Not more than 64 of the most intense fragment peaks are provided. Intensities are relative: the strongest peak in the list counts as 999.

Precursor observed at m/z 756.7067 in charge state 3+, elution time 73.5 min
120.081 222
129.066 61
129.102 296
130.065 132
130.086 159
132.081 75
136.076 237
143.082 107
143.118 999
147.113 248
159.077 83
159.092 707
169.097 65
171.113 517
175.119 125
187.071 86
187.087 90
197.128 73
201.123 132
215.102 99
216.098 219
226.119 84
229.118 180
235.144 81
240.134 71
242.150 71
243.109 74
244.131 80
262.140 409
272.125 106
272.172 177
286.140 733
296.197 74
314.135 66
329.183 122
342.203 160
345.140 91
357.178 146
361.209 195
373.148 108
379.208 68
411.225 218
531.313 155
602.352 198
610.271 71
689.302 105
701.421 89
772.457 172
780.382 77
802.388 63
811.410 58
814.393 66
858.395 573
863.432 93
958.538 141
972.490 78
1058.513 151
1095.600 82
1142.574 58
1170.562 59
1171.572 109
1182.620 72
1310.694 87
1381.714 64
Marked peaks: int AG (129.066), y1-H2O (129.102), y1-NH3 (130.086), a2 (143.118), y1 (147.113), int AS (159.077), imm W (159.092), b2 (171.113), int DA (187.071), int VD (215.102), int SQ (216.098), int AVA (242.150), y2-H2O (244.131), y2 (262.140), b3 (286.140), a4 (329.183), int SQE (345.140), b4 (357.178), y3 (361.209), int DAW (373.148), y5 (531.313), y6 (602.352), y7 (701.421), y8 (772.457), y16-NH3 2+ (811.410), y17 2+ (863.432), y9 (958.538), y10 (1095.600), y11 (1182.620), y13 (1310.694), y14 (1381.714)
Rank 1: AVDAWSQEAGASHWAVAGLVDK, firm, 99%
Modified residues: none
Formula: C101H150N28O32
Monoisotopic mass: 2267.0971 Da
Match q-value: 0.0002
Precursor neutral mass: 2267.098 Da
Order not fixed by the main ion series: A1-V2, S6-E8, G10-A11, G18-L19

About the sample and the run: The protein sample was treated with trypsin for digestion. The instrument in this experiment was Q Exactive.